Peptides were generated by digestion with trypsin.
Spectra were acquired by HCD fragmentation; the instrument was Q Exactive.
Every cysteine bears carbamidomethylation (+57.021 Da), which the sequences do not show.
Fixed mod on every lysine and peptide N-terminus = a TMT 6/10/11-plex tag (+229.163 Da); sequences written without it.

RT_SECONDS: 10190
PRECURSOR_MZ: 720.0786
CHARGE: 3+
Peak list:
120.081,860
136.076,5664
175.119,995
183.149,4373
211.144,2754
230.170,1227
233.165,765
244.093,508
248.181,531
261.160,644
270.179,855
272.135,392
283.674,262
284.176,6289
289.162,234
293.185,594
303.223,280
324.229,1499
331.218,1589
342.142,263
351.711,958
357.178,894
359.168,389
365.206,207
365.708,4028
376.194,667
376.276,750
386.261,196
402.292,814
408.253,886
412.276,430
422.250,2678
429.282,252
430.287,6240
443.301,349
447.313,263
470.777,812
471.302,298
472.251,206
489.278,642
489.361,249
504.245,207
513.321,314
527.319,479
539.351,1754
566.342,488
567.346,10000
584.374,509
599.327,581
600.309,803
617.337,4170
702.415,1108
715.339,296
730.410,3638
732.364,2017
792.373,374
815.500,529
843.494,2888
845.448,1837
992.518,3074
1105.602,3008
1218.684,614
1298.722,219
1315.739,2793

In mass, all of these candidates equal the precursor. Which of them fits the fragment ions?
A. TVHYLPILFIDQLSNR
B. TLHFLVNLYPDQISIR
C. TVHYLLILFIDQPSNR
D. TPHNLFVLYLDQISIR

A fits best.

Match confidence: 99%
Peak labels:
* 120.081 = immonium F
* 136.076 = immonium Y
* 175.119 = y1
* 183.149 = internal-LP-CO
* 211.144 = internal-LP
* 230.170 = whole tag
* 233.165 = internal-LF-CO
* 244.093 = internal-DQ
* 261.160 = internal-LF
* 272.135 = y2-NH3
* 284.176 = b3++
* 289.162 = y2
* 303.223 = a1
* 324.229 = internal-LPI
* 331.218 = b1
* 357.178 = internal-IDQ
* 359.168 = y3-NH3
* 365.708 = b4++
* 376.194 = y3
* 402.292 = a2
* 412.276 = b2-H2O
* 422.250 = b5++
* 430.287 = b2
* 470.777 = b6++
* 472.251 = y4-NH3
* 489.278 = y4
* 504.245 = internal-FIDQ
* 527.319 = b7++
* 539.351 = a3
* 567.346 = b3
* 599.327 = y5-H2O
* 600.309 = y5-NH3
* 617.337 = y5
* 702.415 = a4
* 715.339 = y6-NH3
* 730.410 = b4
* 732.364 = y6
* 815.500 = a5
* 843.494 = b5
* 845.448 = y7
* 992.518 = y8
* 1105.602 = y9
* 1218.684 = y10
* 1298.722 = y11-NH3
* 1315.739 = y11